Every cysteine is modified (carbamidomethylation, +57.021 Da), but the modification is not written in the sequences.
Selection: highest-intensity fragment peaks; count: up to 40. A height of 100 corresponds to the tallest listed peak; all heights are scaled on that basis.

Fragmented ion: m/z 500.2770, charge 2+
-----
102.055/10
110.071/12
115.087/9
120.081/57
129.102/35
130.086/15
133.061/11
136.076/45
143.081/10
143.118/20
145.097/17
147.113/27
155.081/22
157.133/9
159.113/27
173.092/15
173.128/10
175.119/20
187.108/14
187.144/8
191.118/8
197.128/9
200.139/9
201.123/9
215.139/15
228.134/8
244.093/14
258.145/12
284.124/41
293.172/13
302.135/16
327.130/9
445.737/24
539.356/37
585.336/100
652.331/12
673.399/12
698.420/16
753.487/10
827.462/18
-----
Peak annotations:
- y1+, 175.119
- y5+, 585.336
- y5++, 293.172
- y6+, 698.420
- y7+, 827.462
- b2+, 173.092
- b3+, 302.135
- b2-H2O+, 155.081
- b3-H2O+, 284.124
- a2+, 145.097
- immonium E, 102.055
Candidate: ATEIPEAIR
Posterior probability: 99%
Calculated monoisotopic mass: 998.5397 Da
Error: -0.2 ppm
Explained intensity: 37%
Cleavages seen: 4 of 8
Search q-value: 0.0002

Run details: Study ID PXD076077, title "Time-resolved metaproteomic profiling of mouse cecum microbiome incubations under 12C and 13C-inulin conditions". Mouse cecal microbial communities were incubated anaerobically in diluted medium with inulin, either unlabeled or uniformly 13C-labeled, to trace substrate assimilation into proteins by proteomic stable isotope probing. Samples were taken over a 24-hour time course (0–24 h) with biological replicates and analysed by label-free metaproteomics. The digestion used trypsin. Peptides were fragmented with HCD and the spectra were recorded on Orbitrap Fusion.